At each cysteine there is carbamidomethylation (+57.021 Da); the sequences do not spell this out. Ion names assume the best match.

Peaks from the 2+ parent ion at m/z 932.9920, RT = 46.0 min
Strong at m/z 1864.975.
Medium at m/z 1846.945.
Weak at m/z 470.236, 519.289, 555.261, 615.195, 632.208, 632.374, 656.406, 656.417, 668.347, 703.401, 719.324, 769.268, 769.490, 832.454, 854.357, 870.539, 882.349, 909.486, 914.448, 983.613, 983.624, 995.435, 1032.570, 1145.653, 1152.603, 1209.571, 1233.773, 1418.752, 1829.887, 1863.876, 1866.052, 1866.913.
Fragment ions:
ion	m/z
y_6	656.406
y_7 +L	769.490
y_8 +T	870.539
y_9 +L	983.624
y_11 +HI	1233.773
b_5	632.208
b_6 +H	769.268
b_7 +I	882.349
b_8 +L	995.435
b_10 +TL	1209.571
a_7	854.357
precursor	1864.975
Call: CNDNQHILTLPLTGLR
Confidence: 0.90
Next best: none
PTMs: only the fixed ones; Molecular formula: C79H133N25O25S; Intensity explained: 70%; Backbone bonds with an ion: 6 of 15; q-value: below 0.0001; Protein: Fibrobacter succinogenes major paralogous domain-containing protein (D1632_06105, A0A3M7LB51); Residues: 490-505; Measured neutral mass: 1863.969 Da; Stretches of unproven order: C1-Q5, P11-R16
Probably co-isolated: NLNQNEEIQLIYNMK (2+, m/z 932.47): b_4 470.236, y_4 555.261, y_5 668.347, y_7 909.486

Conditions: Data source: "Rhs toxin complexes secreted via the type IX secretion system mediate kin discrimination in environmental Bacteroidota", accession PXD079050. This one is from Chryseobacterium nematophagum. Experimental condition: material: culture supernatant (secreted proteins); genotype: wild type; time: overnight culture; extract: TCA precipitation. The digesting enzyme was trypsin. The data come from timsTOF HT.